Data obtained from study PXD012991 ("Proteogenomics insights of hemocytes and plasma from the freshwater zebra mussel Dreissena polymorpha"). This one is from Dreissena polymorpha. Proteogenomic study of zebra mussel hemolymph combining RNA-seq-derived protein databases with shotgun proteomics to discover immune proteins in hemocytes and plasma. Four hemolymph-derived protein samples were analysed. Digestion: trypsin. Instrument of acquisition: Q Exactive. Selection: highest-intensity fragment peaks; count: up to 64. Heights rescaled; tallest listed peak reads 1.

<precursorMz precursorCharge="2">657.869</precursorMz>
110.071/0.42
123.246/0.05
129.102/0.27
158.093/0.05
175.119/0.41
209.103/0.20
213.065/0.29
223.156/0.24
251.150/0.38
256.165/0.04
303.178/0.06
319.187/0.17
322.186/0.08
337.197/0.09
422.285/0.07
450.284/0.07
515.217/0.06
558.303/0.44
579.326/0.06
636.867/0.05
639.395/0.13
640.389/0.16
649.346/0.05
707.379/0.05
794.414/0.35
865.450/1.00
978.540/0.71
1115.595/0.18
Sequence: KAHLASQYIQR (0.99)
Elemental formula: C58H95N19O16
Intensity explained: 83%
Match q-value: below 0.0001
Residues whose order the peaks leave open: K1-A2, Y8-I9
Labelled peaks: y7 865.45 | y8 978.54 | y9^2+ 558.30 | imm(H) 110.07 | y1 175.12 | int HL 251.15 | y6 794.41 | int HL-CO 223.16 | int AH 209.10 | y9 1115.60 | b3-H2O 319.19 | b3 337.20 | int AHL 322.19 | b4 450.28 | a4 422.29 | y4 579.33 | y2 303.18 | precursor-NH3^2+ 649.35 | y5 707.38 | y1-NH3 158.09